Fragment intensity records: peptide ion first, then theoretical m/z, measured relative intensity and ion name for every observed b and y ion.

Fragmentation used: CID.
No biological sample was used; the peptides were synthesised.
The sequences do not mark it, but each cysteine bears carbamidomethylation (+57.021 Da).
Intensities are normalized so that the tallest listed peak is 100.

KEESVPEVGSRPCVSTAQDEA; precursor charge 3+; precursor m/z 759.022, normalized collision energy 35
258.145	3	b2
287.148	1	b5^2
334.124	6	y3
449.729	3	b8^2
462.183	10	y4
478.240	3	b9^2
521.756	3	b10^2
533.220	6	y5
573.288	14	b5
599.807	73	b11^2
617.280	5	y11^2
634.268	12	y6
648.333	1	b12^2
660.796	4	y12^2
670.341	26	b6
689.307	8	y13^2
721.300	15	y7
728.348	11	b13^2
738.841	9	y14^2
777.883	68	b14^2
799.383	6	b7
821.399	28	b15^2
851.889	31	y16^2
871.923	31	b16^2
898.452	8	b8
901.423	3	y17^2
907.441	55	b17^2
955.473	1	b9
971.470	100	b18^2
980.399	4	y9
1009.460	1	y19^2
1028.984	43	b19^2
1042.505	1	b10
1073.981	3	y20^2
1077.452	15	y10
1093.505	5	b20^2
1233.553	1	y11

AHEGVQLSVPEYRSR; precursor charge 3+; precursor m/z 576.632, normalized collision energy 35
209.103	11	b2
291.161	3	y4^2
338.146	6	b3
395.167	1	b4
404.209	4	y6^2
453.743	1	y7^2
494.236	2	b5
497.259	3	y8^2
617.831	8	y10^2
622.294	1	b6
667.365	4	y11^2
695.875	41	y12^2
760.397	100	y13^2
807.411	4	y6

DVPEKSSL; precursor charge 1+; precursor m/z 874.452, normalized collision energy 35
434.261	9	y4
656.325	22	b6
660.356	100	y6
743.357	9	b7
759.425	30	y7

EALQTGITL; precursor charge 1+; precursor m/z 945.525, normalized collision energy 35
314.171	1	b3
442.230	5	b4
504.303	13	y5
543.277	9	b5
600.299	10	b6
632.361	15	y6
713.383	100	b7
745.445	13	y7
814.430	48	b8

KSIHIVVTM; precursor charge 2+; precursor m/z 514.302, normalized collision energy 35
150.058	8	y1
233.642	11	b4^2
251.106	76	y2
329.218	4	b3
339.719	7	b6^2
350.174	14	y3
389.253	24	b7^2
406.739	2	y7^2
439.777	89	b8^2
449.243	26	y4
450.255	9	y8^2
466.277	17	b4
562.327	10	y5
579.361	44	b5
678.430	47	b6
699.386	9	y6
777.498	100	b7
878.546	28	b8
899.502	5	y8

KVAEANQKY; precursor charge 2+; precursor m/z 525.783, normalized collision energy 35
182.081	22	y1
299.208	11	b3
310.176	22	y2
371.198	11	b7^2
428.250	33	b4
435.246	56	b8^2
438.235	22	y3
461.735	22	y8^2
499.287	89	b5
552.278	11	y4
613.330	33	b6
623.315	33	y5
741.389	100	b7
752.357	22	y6
823.394	67	y7
869.484	44	b8
922.463	44	y8

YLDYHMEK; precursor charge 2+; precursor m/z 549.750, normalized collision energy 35
276.155	2	y2
277.155	14	b2
392.182	10	b3
407.196	7	y3
412.176	7	b6^2
468.218	10	y7^2
544.255	4	y4
692.304	6	b5
707.318	18	y5
822.345	100	y6
823.344	36	b6
935.429	8	y7
952.387	10	b7

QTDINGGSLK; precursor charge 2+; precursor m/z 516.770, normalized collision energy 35
147.113	7	y1
230.114	3	b2
260.197	19	y2
345.140	4	b3
347.229	23	y3
402.217	5	y8^2
404.250	7	y4
452.740	11	y9^2
458.225	5	b4
461.272	24	y5
572.267	1	b5
575.315	40	y6
629.289	4	b6
686.310	33	b7
688.399	5	y7
773.342	70	b8
803.426	9	y8
886.427	100	b9
904.473	17	y9

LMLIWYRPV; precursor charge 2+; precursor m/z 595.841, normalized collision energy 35
215.139	23	y2
245.132	26	b2
358.216	39	b3
360.695	2	y5^2
371.240	21	y3
417.237	1	y6^2
471.300	34	b4
473.779	11	y7^2
488.775	8	b7^2
534.303	54	y4
537.302	13	b8^2
539.299	2	y8^2
657.379	29	b5
720.383	100	y5
820.443	16	b6
833.467	40	y6
946.551	29	y7
976.544	53	b7

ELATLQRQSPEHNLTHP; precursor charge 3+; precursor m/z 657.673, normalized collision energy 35
243.134	6	b2
253.130	2	y2
314.171	2	b3
354.177	4	y3
359.685	7	y6^2
415.219	3	b4
424.206	6	y7^2
467.261	7	y4
470.764	3	b8^2
472.733	18	y8^2
514.280	4	b9^2
516.249	4	y9^2
528.303	6	b5
562.807	8	b10^2
580.278	6	y10^2
581.304	12	y5
627.328	28	b11^2
695.857	8	b12^2
718.363	7	y6
722.358	19	y12^2
752.879	7	b13^2
778.900	29	y13^2
809.421	10	b14^2
812.462	4	b7
829.424	42	y14^2
847.406	2	y7
859.945	43	b15^2
864.942	67	y15^2
928.474	100	b16^2
940.521	3	b8
944.458	13	y8
1027.553	6	b9
1031.490	4	y9

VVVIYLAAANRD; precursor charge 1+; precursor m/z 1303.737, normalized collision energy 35
404.189	2	y3
411.297	3	b4
475.226	15	y4
546.263	18	y5
574.360	7	b5
617.300	11	y6
687.444	7	b6
730.384	28	y7
758.481	12	b7
829.518	11	b8
893.448	10	y8
900.555	10	b9
1006.532	8	y9
1105.600	8	y10
1170.699	100	b11
1204.668	2	y11